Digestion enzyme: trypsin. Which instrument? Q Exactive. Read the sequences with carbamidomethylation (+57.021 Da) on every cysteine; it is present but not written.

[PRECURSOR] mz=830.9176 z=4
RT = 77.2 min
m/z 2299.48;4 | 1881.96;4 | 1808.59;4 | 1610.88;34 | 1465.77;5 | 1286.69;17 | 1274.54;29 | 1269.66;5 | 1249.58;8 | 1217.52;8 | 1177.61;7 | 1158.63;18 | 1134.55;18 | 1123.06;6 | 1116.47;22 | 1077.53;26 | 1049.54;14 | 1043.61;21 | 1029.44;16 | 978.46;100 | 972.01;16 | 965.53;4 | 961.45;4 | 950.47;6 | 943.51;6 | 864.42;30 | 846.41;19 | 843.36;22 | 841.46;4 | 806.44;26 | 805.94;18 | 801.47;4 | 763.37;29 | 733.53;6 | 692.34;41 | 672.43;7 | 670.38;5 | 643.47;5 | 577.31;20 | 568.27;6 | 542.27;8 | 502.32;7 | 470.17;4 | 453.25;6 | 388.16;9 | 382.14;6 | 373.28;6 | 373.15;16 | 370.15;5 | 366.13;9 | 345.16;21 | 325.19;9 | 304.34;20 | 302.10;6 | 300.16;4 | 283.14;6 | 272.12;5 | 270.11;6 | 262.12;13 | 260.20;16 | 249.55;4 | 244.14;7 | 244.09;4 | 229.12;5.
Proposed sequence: SRYGIDATNVGDEGGFAPNIQDNKEGLELLK
Certainty: 0.99
Lower-ranked matches: nothing close
Mods: none
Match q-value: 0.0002
Observed mass: 3319.641 Da
Order not fixed by the main ion series: S1-R2, Y3-I5, G15-F16, P18-I20, N23-K24, G26-L27, L30-K31
Explained peaks:
m/z 2299.48;4 <n/a> | 1881.96;4 <n/a> | 1808.59;4 <n/a> | 1610.88;34 <y14> | 1465.77;5 <n/a> | 1286.69;17 <y11> | 1274.54;29 <n/a> | 1269.66;5 <y11-NH3> | 1249.58;8 <b12> | 1217.52;8 <n/a> | 1177.61;7 <n/a> | 1158.63;18 <y10> | 1134.55;18 <b11> | 1123.06;6 <n/a> | 1116.47;22 <n/a> | 1077.53;26 <b10> | 1049.54;14 <a10> | 1043.61;21 <y9> | 1029.44;16 <n/a> | 978.46;100 <b9> | 972.01;16 <y18^2> | 965.53;4 <n/a> | 961.45;4 <n/a> | 950.47;6 <a9> | 943.51;6 <y17^2> | 864.42;30 <b8> | 846.41;19 <b8-H2O> | 843.36;22 <n/a> | 841.46;4 <y15^2> | 806.44;26 <y14^2 13C> | 805.94;18 <y14^2> | 801.47;4 <y7> | 763.37;29 <b7> | 733.53;6 <n/a> | 692.34;41 <b6> | 672.43;7 <y6> | 670.38;5 <n/a> | 643.47;5 <n/a> | 577.31;20 <b5> | 568.27;6 <int(PNIQD)> | 542.27;8 <n/a> | 502.32;7 <y4> | 470.17;4 <n/a> | 453.25;6 <int(PNIQ)> | 388.16;9 <n/a> | 382.14;6 <n/a> | 373.28;6 <y3> | 373.15;16 <n/a> | 370.15;5 <n/a> | 366.13;9 <n/a> | 345.16;21 <n/a> | 325.19;9 <int(PNI)> | 304.34;20 <n/a> | 302.10;6 <int(GDE)> | 300.16;4 <int(IDA)> | 283.14;6 <int(APN)> | 272.12;5 <int(VGD)> | 270.11;6 <n/a> | 262.12;13 <int(GGF)> | 260.20;16 <y2> | 249.55;4 <n/a> | 244.14;7 <b2> | 244.09;4 <int(QD)> | 229.12;5 <int(ID)>.